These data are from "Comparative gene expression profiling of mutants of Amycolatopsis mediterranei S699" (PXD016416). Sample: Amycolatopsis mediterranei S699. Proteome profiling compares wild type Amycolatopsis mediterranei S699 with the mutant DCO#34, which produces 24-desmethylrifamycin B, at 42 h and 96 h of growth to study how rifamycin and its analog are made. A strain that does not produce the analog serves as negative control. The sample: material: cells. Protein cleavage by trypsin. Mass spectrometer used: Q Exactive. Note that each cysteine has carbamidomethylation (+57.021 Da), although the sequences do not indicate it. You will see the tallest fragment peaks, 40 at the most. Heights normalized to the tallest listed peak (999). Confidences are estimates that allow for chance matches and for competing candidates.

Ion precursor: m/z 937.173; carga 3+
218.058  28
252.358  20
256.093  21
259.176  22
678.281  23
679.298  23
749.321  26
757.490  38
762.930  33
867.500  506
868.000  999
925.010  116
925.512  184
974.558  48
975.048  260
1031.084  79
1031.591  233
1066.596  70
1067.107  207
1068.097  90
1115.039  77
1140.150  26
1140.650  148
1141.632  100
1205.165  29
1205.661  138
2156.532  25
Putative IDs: {"ALGCEFALVDPLPTAERPDALLTALR": "90%"}
Formula: C125H205N33O38S; Calculated monoisotopic mass: 2808.4844 Da; Intensity explained: 59%; Backbone bonds with an ion: 7 of 25; Measured neutral mass: 2808.497 Da; Order not shown by the fragments: A1-E5, P11-D19, A20-R26
Annotation:
ion	m/z
b6	678.281
b7	749.321
y7	757.490
y16²⁺	867.500
y16²⁺ isotope	868.000
y17²⁺	925.010
y17²⁺ isotope	925.512
y18²⁺	974.558
y19²⁺	1031.084
y20²⁺	1066.596
y21²⁺	1140.150